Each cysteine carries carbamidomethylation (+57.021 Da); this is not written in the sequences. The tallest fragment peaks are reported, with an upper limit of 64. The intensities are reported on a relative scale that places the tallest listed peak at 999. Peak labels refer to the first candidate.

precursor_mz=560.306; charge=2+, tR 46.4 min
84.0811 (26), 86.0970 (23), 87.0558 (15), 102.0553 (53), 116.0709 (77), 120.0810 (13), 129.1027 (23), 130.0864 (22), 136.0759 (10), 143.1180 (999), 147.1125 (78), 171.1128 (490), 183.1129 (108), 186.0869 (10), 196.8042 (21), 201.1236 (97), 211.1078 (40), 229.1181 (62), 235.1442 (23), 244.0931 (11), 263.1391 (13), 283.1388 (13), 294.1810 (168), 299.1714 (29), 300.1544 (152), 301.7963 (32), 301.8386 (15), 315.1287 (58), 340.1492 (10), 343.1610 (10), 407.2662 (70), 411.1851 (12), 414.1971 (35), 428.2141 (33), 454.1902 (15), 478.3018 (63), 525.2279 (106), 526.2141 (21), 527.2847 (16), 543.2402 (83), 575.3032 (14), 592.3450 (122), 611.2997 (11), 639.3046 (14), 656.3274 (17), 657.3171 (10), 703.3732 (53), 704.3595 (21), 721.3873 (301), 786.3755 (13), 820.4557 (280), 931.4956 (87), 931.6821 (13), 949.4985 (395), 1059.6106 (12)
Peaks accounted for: 147.1125 y1 +K; 294.1810 y2 +F; 407.2662 y3 +L; 478.3018 y4 +A; 592.3450 y5 +N; 721.3873 y6 +E; 820.4557 y7 +V; 949.4985 y8 +E; 171.1128 b2 +AV; 300.1544 b3 +E; 129.1027 y1-H2O; 130.0864 y1-NH3; 703.3732 y6-H2O; 704.3595 y6-NH3; 931.4956 y8-H2O; 143.1180 a2; 186.0869 internal-NA; 201.1236 internal-VE-CO; 211.1078 internal-VE-H2O; 229.1181 internal-VE; 244.0931 internal-EN; 299.1714 internal-NAL; 315.1287 internal-ENA; 343.1610 internal-VEN; 414.1971 internal-VENA; 428.2141 internal-ENAL; 84.0811 immonium K-NH3; 86.0970 immonium L/I; 87.0558 immonium N; 102.0553 immonium E; 120.0810 immonium F
Possible peptides:
1. AVEVENALFK (99%)
Mods: none | Calculated mass: 1118.5972 Da | Cleavages seen: 8 of 9 | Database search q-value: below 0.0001 | Protein match: Transcription elongation factor (SMACR_05797, A0A8S8ZIT1) | Location: 166-175

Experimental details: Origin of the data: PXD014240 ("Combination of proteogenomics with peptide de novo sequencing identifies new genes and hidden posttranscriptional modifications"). Sample source (organism): Sordaria macrospora. Sample conditions: strain: R19027 (wild type); genotype: wild type; genome: PRJNA391581; material: mycelium; time: 7 days; medium: BMM liquid medium; method: trypsin digestion, pH 8. The protein sample was treated with trypsin for digestion.